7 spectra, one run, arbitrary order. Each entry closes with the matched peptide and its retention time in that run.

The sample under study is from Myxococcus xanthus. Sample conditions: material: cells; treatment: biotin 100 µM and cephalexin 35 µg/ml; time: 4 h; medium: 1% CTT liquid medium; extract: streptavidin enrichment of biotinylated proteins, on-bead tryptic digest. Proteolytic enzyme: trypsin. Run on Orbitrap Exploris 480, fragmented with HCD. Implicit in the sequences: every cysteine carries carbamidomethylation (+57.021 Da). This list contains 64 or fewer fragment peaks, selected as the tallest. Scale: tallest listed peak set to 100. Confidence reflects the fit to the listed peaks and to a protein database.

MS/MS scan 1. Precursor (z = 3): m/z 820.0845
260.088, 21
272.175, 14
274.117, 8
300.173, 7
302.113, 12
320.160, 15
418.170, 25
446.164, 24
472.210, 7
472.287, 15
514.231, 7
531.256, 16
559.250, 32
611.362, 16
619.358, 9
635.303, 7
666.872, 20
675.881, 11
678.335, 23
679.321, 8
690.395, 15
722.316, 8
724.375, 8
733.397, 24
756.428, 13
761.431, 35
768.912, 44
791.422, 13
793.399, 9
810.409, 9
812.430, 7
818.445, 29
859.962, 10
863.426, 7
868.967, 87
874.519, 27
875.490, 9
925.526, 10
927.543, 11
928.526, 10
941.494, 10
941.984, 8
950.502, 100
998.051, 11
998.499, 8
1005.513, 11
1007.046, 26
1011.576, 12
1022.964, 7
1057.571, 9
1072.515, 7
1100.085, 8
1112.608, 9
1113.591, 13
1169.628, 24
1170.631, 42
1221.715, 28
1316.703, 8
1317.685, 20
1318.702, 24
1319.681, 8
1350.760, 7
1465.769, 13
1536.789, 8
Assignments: y4 (472.287), y5 (619.358), y6 (690.395), y7 (761.431), y8 (874.519), y9 (1011.576), y11 (1221.715), y11++ (611.362), y12 (1350.760), y12++ (675.881), y13 (1465.769), y13++ (733.397), y14++ (768.912), y15++ (818.445), y16++ (868.967), y17++ (950.502), y18++ (1007.046), y19++ (1100.085), b3 (260.088), b4 (446.164), b5 (559.250), b6 (722.316), y12-H2O++ (666.872), y13-H2O++ (724.375), y16-H2O++ (859.962), y17-H2O++ (941.494), y17-NH3++ (941.984), y18-H2O++ (998.051), a4 (418.170), a5 (531.256), internal WL-CO (272.175), internal DW-CO (274.117), internal WL (300.173), internal DW (302.113)
Leading candidate: SGDWLYTVADEPLHLAAFPLSR, probability 0.99
RT (min): 39.5

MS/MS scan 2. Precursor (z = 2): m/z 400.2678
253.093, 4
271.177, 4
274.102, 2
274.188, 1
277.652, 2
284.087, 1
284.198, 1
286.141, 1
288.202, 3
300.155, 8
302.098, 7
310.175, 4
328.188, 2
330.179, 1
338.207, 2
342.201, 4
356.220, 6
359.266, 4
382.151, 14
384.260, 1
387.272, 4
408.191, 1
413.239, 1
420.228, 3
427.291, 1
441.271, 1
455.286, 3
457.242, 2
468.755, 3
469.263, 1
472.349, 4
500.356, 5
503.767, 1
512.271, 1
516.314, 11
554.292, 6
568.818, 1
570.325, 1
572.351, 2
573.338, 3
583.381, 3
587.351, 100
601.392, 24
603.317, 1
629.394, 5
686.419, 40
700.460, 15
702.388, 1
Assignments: y3 (359.266), y4 (472.349), y5 (601.392), y6 (700.460), b3 (328.188), b4 (441.271), y5-H2O (583.381), b3-H2O (310.175)
Leading candidate: VVELLVK, probability 0.98
RT (min): 20.5

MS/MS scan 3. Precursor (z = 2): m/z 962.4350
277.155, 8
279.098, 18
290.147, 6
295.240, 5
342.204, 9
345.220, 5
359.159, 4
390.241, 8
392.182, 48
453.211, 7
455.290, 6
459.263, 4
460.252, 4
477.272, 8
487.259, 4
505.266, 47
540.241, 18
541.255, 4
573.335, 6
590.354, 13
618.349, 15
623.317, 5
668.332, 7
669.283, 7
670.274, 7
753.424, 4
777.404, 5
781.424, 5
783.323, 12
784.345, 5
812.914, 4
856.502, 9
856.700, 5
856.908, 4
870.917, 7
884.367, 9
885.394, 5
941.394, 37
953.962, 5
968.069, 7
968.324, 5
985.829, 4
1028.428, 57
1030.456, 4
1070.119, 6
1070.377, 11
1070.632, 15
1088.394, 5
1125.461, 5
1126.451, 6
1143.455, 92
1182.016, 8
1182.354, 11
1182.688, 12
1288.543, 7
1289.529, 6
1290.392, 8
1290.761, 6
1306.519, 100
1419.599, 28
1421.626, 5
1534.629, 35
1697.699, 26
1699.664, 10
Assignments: y2 (290.147), y3 (453.211), y4 (540.241), y5 (669.283), y6 (783.323), y7 (884.367), y8 (941.394), y9 (1028.428), y10 (1143.455), y11 (1306.519), y12 (1419.599), y13 (1534.629), y14 (1697.699), b3 (390.241), b4 (505.266), b5 (618.349), b4-H2O (487.259), a4 (477.272), a5 (590.354), internal LY (277.155), internal YD (279.098), internal LYD (392.182)
Leading candidate: LLYDLYDSGTNESYDR, probability 0.99
RT (min): 24.3

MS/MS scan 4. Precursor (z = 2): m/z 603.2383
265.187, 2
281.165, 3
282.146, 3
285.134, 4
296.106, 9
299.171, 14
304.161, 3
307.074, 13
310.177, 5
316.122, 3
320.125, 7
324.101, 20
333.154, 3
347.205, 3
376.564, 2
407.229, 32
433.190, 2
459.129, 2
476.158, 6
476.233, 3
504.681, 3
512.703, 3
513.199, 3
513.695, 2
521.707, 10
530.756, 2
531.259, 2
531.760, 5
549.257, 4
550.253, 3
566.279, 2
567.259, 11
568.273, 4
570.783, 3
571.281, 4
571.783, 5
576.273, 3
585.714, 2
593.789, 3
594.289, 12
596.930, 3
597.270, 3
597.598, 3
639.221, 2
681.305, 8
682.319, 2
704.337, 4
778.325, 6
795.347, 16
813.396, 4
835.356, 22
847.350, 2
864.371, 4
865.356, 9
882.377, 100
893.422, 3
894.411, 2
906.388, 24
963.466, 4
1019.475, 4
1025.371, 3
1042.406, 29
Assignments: y2 (310.177), y3 (407.229), y4 (567.259), y5 (681.305), y6 (795.347), y7 (882.377), y8 (1042.406), y8++ (521.707), b2 (324.101), b5 (639.221), y6-NH3 (778.325), y7-H2O (864.371), y7-NH3 (865.356), y8-NH3 (1025.371), y8-H2O++ (512.703), y8-NH3++ (513.199), a2 (296.106), internal CSNN (476.158)
Leading candidate: YCSNNCPYK, probability 0.99
Looks chimeric with: NALAGSDNDTAR (2+), giving b3 (299.171), y3 (347.205), y5 (576.273), y8 (835.356), y9 (906.388), y10 (1019.475)
RT (min): 9.0

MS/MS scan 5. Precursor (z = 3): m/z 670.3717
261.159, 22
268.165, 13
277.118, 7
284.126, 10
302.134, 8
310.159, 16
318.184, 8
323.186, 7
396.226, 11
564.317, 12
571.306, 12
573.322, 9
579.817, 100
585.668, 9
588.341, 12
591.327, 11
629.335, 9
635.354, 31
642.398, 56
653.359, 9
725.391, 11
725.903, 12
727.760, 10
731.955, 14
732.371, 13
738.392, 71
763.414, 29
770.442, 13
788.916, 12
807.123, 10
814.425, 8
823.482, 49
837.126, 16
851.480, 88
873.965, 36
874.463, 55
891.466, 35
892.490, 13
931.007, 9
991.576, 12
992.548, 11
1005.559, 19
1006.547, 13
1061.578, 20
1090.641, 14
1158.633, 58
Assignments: y4 (564.317), y5 (635.354), y5++ (318.184), y6 (763.414), y7 (891.466), y9 (1061.578), y10 (1158.633), y10++ (579.817), b5 (591.327), b6 (738.392), b7 (851.480), b9 (1005.559), y10-NH3++ (571.306), b5-H2O (573.322), a7 (823.482), internal IF (261.159), internal IPG (268.165), internal EF (277.118), internal PGLQ (396.226)
Leading candidate: RIFSSFIPGLQQAEFLR, probability 0.99
RT (min): 38.1

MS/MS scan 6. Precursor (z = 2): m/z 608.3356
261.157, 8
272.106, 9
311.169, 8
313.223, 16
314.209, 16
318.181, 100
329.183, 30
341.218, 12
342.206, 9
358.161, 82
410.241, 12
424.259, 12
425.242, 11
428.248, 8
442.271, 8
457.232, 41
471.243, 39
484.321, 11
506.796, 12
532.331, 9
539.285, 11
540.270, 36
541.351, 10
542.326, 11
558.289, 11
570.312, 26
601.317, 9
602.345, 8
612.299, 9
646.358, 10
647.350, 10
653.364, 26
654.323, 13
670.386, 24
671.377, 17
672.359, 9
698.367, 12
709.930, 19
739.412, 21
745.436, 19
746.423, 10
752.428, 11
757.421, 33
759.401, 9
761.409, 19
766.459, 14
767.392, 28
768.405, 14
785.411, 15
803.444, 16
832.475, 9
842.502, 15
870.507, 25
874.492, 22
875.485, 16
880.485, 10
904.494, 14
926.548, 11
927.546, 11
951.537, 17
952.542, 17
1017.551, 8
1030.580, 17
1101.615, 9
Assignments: y2 (318.181), y5 (646.358), y6 (745.436), b3 (358.161), b4 (471.243), b5 (570.312), b6 (698.367), b7 (785.411), b7-H2O (767.392), b8-H2O (880.485), internal QSI-H2O (311.169), internal SIL (314.209), internal QSI (329.183), internal LVQ (341.218), internal LVQS (428.248), internal DELV (457.232)
Leading candidate: IDELVQSILW, probability 0.99
RT (min): 38.0

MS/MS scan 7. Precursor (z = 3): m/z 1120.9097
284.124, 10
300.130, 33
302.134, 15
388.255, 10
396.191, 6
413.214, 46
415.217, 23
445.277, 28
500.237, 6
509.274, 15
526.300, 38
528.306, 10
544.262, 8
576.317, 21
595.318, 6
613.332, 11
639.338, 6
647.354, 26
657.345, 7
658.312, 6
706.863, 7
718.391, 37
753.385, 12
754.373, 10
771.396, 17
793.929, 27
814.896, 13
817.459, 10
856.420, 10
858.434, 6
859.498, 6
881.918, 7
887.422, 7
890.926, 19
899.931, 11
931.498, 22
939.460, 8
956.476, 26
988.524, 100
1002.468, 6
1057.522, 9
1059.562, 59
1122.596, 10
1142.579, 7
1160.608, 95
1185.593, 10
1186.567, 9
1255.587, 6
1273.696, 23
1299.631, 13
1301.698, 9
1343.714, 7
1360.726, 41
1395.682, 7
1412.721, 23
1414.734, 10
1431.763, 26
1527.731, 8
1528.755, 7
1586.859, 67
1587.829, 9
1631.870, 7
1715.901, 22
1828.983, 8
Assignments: y4 (388.255), y5 (445.277), y6 (576.317), y7 (647.354), y8 (718.391), y9 (817.459), y10 (931.498), y11 (988.524), y12 (1059.562), y13 (1160.608), y14 (1273.696), y15 (1360.726), y16 (1431.763), y18 (1631.870), b3 (300.130), b4 (413.214), b5 (526.300), b6 (613.332), b8 (771.396), b10 (956.476), b11 (1057.522), b12 (1185.593), b13 (1299.631), b14 (1412.721), b15 (1527.731), y16-NH3 (1414.734), y19-NH3 (1715.901), b4-NH3 (396.191), b5-NH3 (509.274), b6-H2O (595.318), b8-H2O (753.385), b8-NH3 (754.373), b10-NH3 (939.460), b14-NH3 (1395.682)
Leading candidate: NGQLISSAGQTQNIDTTSLASLTAGNVAAMGGLAK, probability 0.99
RT (min): 33.6